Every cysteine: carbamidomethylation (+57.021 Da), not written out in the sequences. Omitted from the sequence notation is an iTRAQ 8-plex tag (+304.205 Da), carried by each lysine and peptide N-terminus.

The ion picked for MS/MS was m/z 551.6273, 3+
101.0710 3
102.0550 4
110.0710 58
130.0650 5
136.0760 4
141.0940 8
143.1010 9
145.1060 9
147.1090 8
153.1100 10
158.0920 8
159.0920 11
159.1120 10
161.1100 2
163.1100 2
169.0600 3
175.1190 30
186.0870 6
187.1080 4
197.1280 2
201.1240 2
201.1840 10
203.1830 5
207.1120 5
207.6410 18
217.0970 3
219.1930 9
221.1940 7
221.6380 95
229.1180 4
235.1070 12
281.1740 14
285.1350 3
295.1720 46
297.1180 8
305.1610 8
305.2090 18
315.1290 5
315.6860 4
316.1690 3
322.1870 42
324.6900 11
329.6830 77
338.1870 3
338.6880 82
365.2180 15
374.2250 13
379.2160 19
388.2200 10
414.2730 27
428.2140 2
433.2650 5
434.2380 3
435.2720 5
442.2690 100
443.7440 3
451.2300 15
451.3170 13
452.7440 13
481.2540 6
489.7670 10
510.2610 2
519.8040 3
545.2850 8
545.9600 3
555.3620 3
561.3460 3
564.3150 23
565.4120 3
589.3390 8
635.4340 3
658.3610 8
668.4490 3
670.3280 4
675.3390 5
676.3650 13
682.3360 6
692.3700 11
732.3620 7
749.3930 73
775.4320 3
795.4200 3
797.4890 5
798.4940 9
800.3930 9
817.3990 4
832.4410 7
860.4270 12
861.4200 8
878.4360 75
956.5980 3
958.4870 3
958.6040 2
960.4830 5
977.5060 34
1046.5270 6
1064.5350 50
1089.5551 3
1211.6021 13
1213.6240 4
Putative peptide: HFSVEGQLEFR, probability 99%
PTMs: only the fixed ones | Chemical formula: C68[13C]7H113N20[15N]O21 | Intensity explained: 79% | Cleavages seen: 10 of 10 | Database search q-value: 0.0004 | Protein's organism: Phaeodactylum tricornutum | Order not fixed by the main ion series: none
Fragment matches: 101.0710 (immonium Q), 102.0550 (immonium E), 110.0710 (immonium H), 158.0920 (y1-NH3), 159.1120 (internal SV-CO), 175.1190 (y1), 186.0870 (internal GQ), 187.1080 (internal SV), 201.1240 (internal VE-CO), 207.1120 (internal FS-CO), 217.0970 (internal FS-H2O), 221.6380 (b1++), 229.1180 (internal VE), 235.1070 (internal FS), 295.1720 (b2++), 297.1180 (internal EGQ-H2O), 305.1610 (y2-NH3), 305.2090 (intact tag), 315.1290 (internal EGQ), 322.1870 (y2), 329.6830 (b3-H2O++), 338.6880 (b3++), 379.2160 (b4-H2O++), 388.2200 (b4++), 414.2730 (a1), 428.2140 (internal EGQL), 442.2690 (b1), 443.7440 (b5-H2O++), 451.2300 (y3), 452.7440 (b5++), 481.2540 (b6++), 545.2850 (b7++), 545.9600 (p-NH3+++), 561.3460 (a2), 564.3150 (y4), 589.3390 (b2), 658.3610 (b3-H2O), 675.3390 (y5-NH3), 676.3650 (b3), 692.3700 (y5), 732.3620 (y6-NH3), 749.3930 (y6), 775.4320 (b4), 860.4270 (y7-H2O), 861.4200 (y7-NH3), 878.4360 (y7), 960.4830 (y8-NH3), 977.5060 (y8), 1046.5270 (y9-H2O), 1064.5350 (y9), 1089.5551 (b7), 1211.6021 (y10)

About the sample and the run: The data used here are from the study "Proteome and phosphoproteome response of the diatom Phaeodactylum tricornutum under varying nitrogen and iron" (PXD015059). The sample was obtained from Phaeodactylum tricornutum. Recorded for this sample: material: cells. Digested with trypsin. Run on LTQ Orbitrap Velos.